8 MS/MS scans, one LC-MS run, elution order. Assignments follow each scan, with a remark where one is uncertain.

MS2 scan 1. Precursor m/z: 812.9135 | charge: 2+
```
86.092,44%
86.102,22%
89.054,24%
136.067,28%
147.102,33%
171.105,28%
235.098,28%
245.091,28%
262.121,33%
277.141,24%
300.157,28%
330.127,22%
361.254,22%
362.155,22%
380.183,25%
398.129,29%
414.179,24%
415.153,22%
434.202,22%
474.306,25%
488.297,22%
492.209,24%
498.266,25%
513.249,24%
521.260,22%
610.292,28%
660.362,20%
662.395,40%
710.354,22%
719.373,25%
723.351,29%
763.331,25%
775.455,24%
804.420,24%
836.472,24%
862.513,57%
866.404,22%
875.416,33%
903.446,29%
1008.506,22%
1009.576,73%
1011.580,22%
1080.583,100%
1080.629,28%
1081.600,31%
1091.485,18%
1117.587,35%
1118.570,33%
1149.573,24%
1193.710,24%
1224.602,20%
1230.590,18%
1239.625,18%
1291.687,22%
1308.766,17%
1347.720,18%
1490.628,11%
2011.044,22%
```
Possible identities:
1) FNPEQFEIIGFRK - probable, 90%
Precursor mass error: -17.5 ppm | Bonds covered: 4 of 12 | Order not fixed by the main ion series: F1-N2, P3-Q5, E7-I9, G10-K13
Fragment ions: 245.091 -> b(2)-NH3, 262.121 -> b(2), 763.331 -> b(6), 804.420 -> prec-NH3++, 862.513 -> y(7), 1009.576 -> y(8), 1118.570 -> b(9)

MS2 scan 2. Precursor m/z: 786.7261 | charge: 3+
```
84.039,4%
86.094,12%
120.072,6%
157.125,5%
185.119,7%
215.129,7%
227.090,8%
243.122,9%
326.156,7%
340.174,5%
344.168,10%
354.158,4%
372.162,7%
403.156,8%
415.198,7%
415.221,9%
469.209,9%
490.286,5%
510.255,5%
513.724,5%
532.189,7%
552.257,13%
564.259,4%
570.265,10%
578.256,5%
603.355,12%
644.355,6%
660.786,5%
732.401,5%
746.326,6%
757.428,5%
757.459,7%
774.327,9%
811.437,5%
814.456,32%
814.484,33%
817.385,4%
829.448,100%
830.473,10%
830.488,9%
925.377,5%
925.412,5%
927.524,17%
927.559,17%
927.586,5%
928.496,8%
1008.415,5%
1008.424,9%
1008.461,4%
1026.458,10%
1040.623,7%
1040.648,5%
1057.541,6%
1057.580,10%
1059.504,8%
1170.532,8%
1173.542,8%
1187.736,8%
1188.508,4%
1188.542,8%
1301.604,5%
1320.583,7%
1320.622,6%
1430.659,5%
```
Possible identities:
1) ALETLEC(cam)LEELEVPEIETIK - probable, 90%
Precursor mass error: -15.2 ppm | Bonds covered: 8 of 19 | Order not fixed by the main ion series: A1-T4, L5-C7, L8-E9, V13-P14, E15-I16, E17-K20
Fragment ions: 86.094 -> imm L/I, 415.221 -> b(4), 490.286 -> y(4), 732.401 -> y(6), 817.385 -> b(7), 1057.580 -> y(9), 1059.504 -> b(9), 1170.532 -> b(10)-H2O, 1188.542 -> b(10), 1301.604 -> b(11), 1430.659 -> b(12)
Another precursor seems to contribute: TNATHSNAQTFFILGINEILR (3+, m/z 787.40): 757.459 -> y(6), 925.412 -> b(9), 927.559 -> y(8), 1026.458 -> b(10), 1040.648 -> y(9)

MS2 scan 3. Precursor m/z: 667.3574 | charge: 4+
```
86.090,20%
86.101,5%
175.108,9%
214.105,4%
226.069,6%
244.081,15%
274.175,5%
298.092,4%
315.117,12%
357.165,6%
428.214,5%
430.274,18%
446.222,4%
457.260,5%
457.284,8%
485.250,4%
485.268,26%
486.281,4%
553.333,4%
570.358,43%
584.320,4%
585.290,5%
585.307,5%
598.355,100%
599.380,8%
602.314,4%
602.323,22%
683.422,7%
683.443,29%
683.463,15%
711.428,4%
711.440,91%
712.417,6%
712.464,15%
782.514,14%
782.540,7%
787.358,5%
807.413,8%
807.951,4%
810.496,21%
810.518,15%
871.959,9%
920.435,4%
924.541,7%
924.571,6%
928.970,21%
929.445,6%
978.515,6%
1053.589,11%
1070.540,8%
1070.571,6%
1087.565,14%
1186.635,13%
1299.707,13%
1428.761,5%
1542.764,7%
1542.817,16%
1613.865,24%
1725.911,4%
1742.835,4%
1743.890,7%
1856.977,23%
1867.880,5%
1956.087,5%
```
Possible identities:
1) RLGSAILVNEANELVGILSDGDVRR - probable, 90%
Precursor mass error: -19.0 ppm | Bonds covered: 8 of 24 | Order not fixed by the main ion series: R1-L7, E13-L14, G16-R25
Fragment ions: 428.214 -> internal-ANEL, 584.320 -> y(5)-H2O, 585.307 -> y(5)-NH3, 711.440 -> b(7), 787.358 -> y(7)-NH3, 810.518 -> b(8), 871.959 -> y(16)++, 924.571 -> b(9), 928.970 -> y(17)++, 978.515 -> y(18)++, 1053.589 -> b(10), 1070.571 -> y(10)-NH3, 1087.565 -> y(10), 1186.635 -> y(11), 1428.761 -> y(13), 1542.817 -> y(14), 1613.865 -> y(15), 1856.977 -> y(17)

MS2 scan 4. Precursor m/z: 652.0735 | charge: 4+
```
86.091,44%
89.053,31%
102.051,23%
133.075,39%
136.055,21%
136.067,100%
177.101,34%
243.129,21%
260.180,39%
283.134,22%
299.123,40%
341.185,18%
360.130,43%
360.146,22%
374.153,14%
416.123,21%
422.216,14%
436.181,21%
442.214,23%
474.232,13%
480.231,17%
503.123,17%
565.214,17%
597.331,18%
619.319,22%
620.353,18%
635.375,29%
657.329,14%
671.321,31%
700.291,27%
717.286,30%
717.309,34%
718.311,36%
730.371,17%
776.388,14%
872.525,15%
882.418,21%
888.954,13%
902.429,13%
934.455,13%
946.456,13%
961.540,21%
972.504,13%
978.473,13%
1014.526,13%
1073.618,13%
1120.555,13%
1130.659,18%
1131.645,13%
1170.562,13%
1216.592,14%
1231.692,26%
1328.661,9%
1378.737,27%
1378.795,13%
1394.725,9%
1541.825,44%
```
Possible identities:
1) ITSNADDIAYYFTGIVNKPFDIK - probable, 90%
Precursor mass error: -17.7 ppm | Bonds covered: 6 of 22 | Order not fixed by the main ion series: I1-D7, I8-Y10, I15-K23
Fragment ions: 700.291 -> b(7)-NH3, 717.309 -> b(7), 1073.618 -> y(9), 1130.659 -> y(10), 1231.692 -> y(11), 1378.795 -> y(12), 1541.825 -> y(13)

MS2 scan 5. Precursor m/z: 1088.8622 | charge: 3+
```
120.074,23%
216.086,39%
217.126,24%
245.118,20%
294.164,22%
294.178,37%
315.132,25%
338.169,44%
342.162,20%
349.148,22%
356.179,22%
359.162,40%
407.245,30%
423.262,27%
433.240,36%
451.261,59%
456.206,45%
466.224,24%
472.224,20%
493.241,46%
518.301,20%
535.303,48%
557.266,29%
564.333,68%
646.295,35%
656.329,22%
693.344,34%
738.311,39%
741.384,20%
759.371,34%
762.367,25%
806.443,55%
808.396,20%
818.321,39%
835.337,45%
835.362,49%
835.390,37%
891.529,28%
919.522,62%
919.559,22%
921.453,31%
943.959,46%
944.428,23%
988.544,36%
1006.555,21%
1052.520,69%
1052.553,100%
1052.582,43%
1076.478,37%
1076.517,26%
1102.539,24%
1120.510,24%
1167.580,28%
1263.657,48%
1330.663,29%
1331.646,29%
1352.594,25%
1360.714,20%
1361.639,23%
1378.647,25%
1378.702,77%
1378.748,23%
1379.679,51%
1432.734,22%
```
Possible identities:
1) IISHIQNLSQEDPPFNTYDPFSWQIFK - possible, 45%
2) IISHLQNLSQEDPPFNTYDPFSWQIFK - possible, 45%
Fragment ions for the leading candidate: 217.126 -> b(4)-H2O++, 294.178 -> y(2), 451.261 -> b(4), 518.301 -> y(4)-NH3, 557.266 -> internal-PPFNT, 646.295 -> internal-PFSWQ, 759.371 -> internal-PFSWQI, 806.443 -> b(7), 891.529 -> a(8), 919.522 -> b(8), 943.959 -> y(15)++, 988.544 -> b(9)-H2O, 1006.555 -> b(9), 1052.553 -> y(8), 1167.580 -> y(9), 1263.657 -> b(11), 1330.663 -> y(10), 1361.639 -> b(12)-NH3, 1378.702 -> b(12)

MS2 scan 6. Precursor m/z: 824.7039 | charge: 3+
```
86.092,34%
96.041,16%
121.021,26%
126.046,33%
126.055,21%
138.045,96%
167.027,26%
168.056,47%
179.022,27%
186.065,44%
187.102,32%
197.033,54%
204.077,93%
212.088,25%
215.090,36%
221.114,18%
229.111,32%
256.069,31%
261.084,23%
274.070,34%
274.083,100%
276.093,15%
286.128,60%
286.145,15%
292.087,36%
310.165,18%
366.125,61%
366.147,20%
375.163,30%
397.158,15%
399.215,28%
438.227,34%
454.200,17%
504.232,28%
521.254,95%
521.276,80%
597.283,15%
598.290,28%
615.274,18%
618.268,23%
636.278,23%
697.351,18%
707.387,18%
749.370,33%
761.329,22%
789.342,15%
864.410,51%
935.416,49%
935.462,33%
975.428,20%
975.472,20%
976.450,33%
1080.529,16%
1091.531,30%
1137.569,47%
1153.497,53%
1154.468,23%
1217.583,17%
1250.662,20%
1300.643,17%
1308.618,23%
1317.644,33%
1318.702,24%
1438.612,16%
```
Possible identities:
1) FTLGDMEMLDVEGVADIDPNYK - possible, 45%
2) FTLGDMEMLDVEGVADLDPNYK - possible, 45%
Fragment ions for the leading candidate: 521.276 -> y(4), 749.370 -> y(6), 864.410 -> y(7), 935.462 -> y(8), 1091.531 -> y(10), 1153.497 -> b(10), 1438.612 -> b(13)

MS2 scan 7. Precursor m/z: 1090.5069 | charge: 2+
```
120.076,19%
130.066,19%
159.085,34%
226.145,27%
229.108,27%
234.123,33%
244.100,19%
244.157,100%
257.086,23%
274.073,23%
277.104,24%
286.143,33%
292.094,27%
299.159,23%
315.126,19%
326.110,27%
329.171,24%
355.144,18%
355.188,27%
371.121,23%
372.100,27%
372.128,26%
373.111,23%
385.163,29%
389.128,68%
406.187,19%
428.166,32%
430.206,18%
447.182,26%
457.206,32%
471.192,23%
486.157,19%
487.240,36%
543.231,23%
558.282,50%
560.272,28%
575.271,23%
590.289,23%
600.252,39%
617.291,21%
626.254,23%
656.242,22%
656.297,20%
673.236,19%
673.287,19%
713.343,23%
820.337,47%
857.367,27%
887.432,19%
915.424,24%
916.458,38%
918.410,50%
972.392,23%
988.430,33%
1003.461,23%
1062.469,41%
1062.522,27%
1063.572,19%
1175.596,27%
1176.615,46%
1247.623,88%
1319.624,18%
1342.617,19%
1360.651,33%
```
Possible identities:
1) WSDLGNFNALFEEVANEPK - probable, 90%
Precursor mass error: -10.5 ppm | Bonds covered: 7 of 18 | Order not fixed by the main ion series: W1-N6, N8-A9, E12-V14, N16-K19
Fragment ions: 355.188 -> y(3)-H2O, 487.240 -> y(4), 558.282 -> y(5), 673.287 -> b(6), 887.432 -> y(16)-H2O++, 915.424 -> y(8), 988.430 -> b(9)-NH3, 1062.522 -> y(9), 1175.596 -> y(10), 1360.651 -> y(12)

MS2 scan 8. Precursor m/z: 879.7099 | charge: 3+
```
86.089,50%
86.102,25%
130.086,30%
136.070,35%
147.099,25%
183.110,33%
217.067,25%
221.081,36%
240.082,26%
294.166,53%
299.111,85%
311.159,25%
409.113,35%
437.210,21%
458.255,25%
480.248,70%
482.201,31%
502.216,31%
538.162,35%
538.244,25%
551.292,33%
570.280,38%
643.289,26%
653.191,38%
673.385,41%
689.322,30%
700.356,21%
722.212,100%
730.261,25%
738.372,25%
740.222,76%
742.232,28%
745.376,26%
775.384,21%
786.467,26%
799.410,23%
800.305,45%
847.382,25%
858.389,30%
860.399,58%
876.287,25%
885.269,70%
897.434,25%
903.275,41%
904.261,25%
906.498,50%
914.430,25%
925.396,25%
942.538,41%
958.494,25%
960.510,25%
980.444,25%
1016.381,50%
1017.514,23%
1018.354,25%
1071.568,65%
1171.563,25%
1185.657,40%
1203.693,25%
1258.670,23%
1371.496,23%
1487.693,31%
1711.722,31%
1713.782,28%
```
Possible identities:
1) (pyro)-QHC(cam)EDSYLVEDENELELAWFK - probable, 90%
Precursor mass error: -11.3 ppm | Bonds covered: 5 of 20 | Order not fixed by the main ion series: Q1-E4, Y7-E14, L15-L17, A18-K21
Fragment ions: 130.086 -> y(1)-NH3, 538.162 -> b(4), 551.292 -> y(4), 653.191 -> b(5), 722.212 -> b(6)-H2O, 740.222 -> b(6), 885.269 -> b(7)-H2O, 906.498 -> y(7)

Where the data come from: Experimental condition: organism: Helicobacter pylori. Protein cleavage by trypsin.